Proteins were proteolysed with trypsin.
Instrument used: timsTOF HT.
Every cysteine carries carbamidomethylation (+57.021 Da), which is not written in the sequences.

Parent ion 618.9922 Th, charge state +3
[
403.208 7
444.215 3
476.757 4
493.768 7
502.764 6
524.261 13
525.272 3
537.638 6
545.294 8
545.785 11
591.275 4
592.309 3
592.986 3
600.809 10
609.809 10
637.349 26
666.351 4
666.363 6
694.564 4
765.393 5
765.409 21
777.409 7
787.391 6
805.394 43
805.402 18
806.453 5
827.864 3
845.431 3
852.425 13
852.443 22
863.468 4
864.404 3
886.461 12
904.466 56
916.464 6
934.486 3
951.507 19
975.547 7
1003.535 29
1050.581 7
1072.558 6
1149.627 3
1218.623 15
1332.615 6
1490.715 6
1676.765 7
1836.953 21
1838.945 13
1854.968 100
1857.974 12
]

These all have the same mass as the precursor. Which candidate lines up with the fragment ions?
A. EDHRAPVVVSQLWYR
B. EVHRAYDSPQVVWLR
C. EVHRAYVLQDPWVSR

Pick A, EDHRAPVVVSQLWYR. In terms of matched b and y ions, the counts are 16 for A, 1 for B and 2 for C.

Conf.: confident, 99%
Interpreted peaks: 403.21 (b7++); 444.22 (b8-NH3++); 524.26 (y3); 537.64 (y13+++); 545.79 (b10++); 600.81 (b11-H2O++); 609.81 (b11++); 637.35 (y4); 666.36 (b12++); 765.41 (y5); 787.39 (b7-H2O); 805.39 (b7); 852.44 (y6); 863.47 (y14++); 886.46 (b8-H2O); 904.47 (b8); 934.49 (y7-NH3); 951.51 (y7); 1003.54 (b9); 1050.58 (y8); 1072.56 (b10-H2O); 1149.63 (y9); 1218.62 (b11); 1854.97 (parent)